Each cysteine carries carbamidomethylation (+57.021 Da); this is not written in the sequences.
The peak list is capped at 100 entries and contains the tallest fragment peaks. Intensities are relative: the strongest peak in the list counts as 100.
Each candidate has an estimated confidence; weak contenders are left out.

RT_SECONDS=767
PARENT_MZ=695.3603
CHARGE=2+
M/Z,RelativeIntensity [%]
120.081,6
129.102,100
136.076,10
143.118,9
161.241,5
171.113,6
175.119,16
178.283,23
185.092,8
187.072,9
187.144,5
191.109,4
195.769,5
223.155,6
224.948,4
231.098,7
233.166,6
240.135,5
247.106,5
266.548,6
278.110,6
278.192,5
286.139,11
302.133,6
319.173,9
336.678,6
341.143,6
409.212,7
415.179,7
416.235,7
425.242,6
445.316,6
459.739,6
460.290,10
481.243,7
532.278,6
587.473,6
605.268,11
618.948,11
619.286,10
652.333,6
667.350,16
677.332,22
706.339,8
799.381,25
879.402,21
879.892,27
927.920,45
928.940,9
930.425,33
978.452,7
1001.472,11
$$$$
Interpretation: FLKAPLDGNDSGR (confidence 0.90)
Molecular formula: C60H96N18O20
Error: +0.9 ppm
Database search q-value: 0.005
Protein: Bromodomain adjacent to zinc finger domain protein 1A (Baz1a, O88379)
Protein positions: 1096-1108
Measured neutral mass: 1388.706 Da
Interpreted peaks: 930.43 y(9), 175.12 y(1), 605.27 y(6), 1001.47 y(10), 460.29 b(4), 319.17 y(3), 233.17 a(2), 120.08 F immonium

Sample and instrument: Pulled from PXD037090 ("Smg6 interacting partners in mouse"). The sample derives from Mus musculus. Proteins were cut into peptides with trypsin. Run on LTQ Orbitrap Elite, fragmented with HCD.